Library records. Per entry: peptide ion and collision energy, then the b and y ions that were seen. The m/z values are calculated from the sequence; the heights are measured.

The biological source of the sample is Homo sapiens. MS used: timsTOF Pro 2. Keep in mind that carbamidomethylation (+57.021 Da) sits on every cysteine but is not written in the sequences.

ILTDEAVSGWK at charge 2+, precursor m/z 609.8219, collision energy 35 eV
227.18 28 b2
328.22 13 b3
333.19 23 y2
390.21 38 y3
477.25 70 y4
576.31 16 y5
647.35 100 y6
776.39 35 y7
891.42 19 y8
992.47 76 y9
1105.55 9 y10

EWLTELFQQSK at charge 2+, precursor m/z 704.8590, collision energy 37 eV
234.14 29 y2
316.13 54 b2
362.20 26 y3
429.21 22 b3
490.26 16 y4
530.26 28 b4
637.33 100 y5
659.30 92 b5
750.41 63 y6
772.39 15 b6
879.46 6 y7
980.50 57 y8
1093.59 67 y9
1175.57 13 b9

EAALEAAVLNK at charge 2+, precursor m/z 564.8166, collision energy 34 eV
201.09 100 b2
261.16 52 y2
272.12 60 b3
374.24 40 y3
385.21 50 b4
473.31 27 y4
544.35 22 y5
615.38 35 y6
744.43 67 y7
857.51 42 y8
928.55 35 y9

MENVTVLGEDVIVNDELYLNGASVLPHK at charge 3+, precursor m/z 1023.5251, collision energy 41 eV
375.13 42 b3
474.20 84 b4
575.25 58 b5
593.38 23 y5
674.32 31 b6
680.41 56 y6
751.45 58 y7
787.40 37 b7
808.47 23 y8
884.97 81 y16^2
922.51 18 y9
941.51 61 y17^2
1088.49 75 b10
1141.59 100 y21^2
1198.13 64 y22^2
1198.66 31 y11
1300.65 38 b12

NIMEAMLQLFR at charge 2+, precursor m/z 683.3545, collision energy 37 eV
359.17 91 b3
435.27 100 y3
559.25 80 b5
676.41 91 y5
803.38 13 b7
807.45 63 y6
878.49 59 y7
1007.53 76 y8
1138.57 46 y9

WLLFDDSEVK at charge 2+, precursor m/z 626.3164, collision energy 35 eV
300.17 36 b2
375.22 22 y3
413.25 45 b3
462.26 100 y4
577.28 32 y5
675.35 36 b5
692.31 6 y6
839.38 45 y7
952.46 96 y8
1065.55 19 y9